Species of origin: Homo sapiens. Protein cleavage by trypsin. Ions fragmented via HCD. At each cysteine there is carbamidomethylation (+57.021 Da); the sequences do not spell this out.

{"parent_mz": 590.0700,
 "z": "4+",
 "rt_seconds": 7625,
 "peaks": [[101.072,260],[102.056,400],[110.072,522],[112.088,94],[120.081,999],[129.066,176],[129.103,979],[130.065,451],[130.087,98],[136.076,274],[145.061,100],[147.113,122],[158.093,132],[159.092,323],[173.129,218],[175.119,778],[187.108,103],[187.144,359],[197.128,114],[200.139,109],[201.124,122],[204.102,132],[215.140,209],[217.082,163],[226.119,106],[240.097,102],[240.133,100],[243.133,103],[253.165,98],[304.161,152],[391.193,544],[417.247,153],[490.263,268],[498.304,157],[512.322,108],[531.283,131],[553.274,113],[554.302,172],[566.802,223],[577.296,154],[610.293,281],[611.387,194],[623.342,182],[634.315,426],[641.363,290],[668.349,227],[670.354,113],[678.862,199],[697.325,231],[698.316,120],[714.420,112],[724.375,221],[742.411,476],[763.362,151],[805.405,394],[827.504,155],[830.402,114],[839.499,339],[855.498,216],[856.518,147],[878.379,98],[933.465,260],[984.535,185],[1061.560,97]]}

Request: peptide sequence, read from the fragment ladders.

From precursor m/z 590.0700 and charge 4+, the neutral mass comes to 2356.251 Da.

y ladder from the C-terminus, baseline water + proton = 19.018:
y1 175.119: +156.101 = R
y2 304.161: +129.042 = E
y3 417.247: +113.086 = L/I
y4 554.302: +137.055 = H
y5 668.349: +114.047 = N
y6 805.405: +137.056 = H
y7 933.465: +128.060 = Q
y8 1061.560: +128.095 = K
Step from the last y ion to MH+: 1295.70 = a stretch that the mass alone does not identify

b ions: N-terminus first, starting mass one proton (1.007):
b(n) 512.322: +511.315 = a stretch that the mass alone does not identify
b(n) 641.363: +129.041 = E
b(n) 742.411: +101.048 = T
b(n) 855.498: +113.087 = L/I
b(n) 984.535: +129.037 = E

The complement of y 1061.560 lies 312.17 from b 984.535: a stretch that the mass alone does not identify

Reading, N- to C-terminus: [511.315 Da]ETLE[312.17 Da]KQHNHLER (unresolved stretches are given as masses). Read L as L or I.

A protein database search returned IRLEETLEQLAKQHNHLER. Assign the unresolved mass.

IRLE accounts for the 511.315 gap (calc. 511.312).
QLA accounts for the 312.17 gap (calc. 312.180).
Whole peptide: calculated 2356.261 Da, measured 2356.251.

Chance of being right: 0.99
Assignments: y1 175.12, imm(H) 110.07, b6 742.41, imm(E) 102.06, y6 805.41, b5 641.36, imm(Q) 101.07, y7 933.47, y5 668.35, y9++ 566.80, b7 855.50, y11-NH3++ 678.86, b8 984.54, y10++ 623.34, y4 554.30, a7 827.50, y3 417.25, y2 304.16, y1-NH3 158.09, y8++ 531.28, b4 512.32, b2-NH3 253.17, y8 1061.56, imm(R-NH3) 112.09
Looks chimeric with: LLRDLIDKQTWTDEGSVSER, 4+, precursor 591.06. Ions: y3 391.19, y4 490.26, b4 498.30, y5 577.30, b5 611.39, y6 634.32, y7 763.36, b7 839.50, y8 878.38